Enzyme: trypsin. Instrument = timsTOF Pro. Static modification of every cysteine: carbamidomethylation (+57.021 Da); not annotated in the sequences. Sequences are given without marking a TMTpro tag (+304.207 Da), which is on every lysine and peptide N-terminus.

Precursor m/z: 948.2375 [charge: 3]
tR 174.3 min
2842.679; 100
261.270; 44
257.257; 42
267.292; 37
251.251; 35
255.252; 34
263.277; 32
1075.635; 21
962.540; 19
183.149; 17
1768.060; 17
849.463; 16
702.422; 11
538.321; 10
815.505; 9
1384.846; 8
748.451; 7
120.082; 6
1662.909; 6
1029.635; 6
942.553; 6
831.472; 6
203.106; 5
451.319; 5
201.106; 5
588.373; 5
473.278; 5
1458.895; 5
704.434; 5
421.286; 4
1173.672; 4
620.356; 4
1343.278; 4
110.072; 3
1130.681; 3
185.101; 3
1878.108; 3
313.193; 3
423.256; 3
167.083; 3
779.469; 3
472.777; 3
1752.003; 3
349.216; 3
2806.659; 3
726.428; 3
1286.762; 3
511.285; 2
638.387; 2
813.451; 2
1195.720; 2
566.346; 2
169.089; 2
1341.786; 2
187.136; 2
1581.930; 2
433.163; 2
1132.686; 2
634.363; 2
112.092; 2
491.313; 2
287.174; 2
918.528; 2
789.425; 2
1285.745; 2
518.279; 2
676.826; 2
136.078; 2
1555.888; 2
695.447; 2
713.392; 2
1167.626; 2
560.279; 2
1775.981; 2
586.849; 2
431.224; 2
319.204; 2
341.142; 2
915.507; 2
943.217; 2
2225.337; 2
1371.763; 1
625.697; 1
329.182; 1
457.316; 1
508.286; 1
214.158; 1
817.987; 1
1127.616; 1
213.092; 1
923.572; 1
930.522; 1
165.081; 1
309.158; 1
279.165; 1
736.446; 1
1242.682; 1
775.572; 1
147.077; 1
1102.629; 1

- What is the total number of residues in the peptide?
  Residues: 20.

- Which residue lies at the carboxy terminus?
  Residue: lysine (K).

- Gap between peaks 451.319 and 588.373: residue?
  Subtraction gives 137.054, which matches the residue mass of histidine (H) (137.059).

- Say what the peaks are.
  [(451.319, "y1"), (588.373, "y2"), (702.422, "y3"), (815.505, "y4"), (1029.635, "y6"), (1130.681, "y7"), (779.469, "y11^2+"), (1768.060, "y13"), (491.313, "b2"), (620.356, "b3"), (849.463, "b5"), (962.540, "b6"), (1075.635, "b7"), (1384.846, "b10"), (942.553, "parent-NH3^3+"), (2842.679, "parent"), (329.182, "int SQI"), (638.387, "int PLVSQI"), (110.072, "H immonium")]

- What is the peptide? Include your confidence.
  SVEQTLLPLVSQITTLINHK
Estimated confidence: confident

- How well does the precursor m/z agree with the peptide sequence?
  Theory gives m/z 948.2348; the error is then +2.9 ppm.

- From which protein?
  Alpha-catulin (Ctnnal1, A0A8C2M0N5), residues 41 to 60.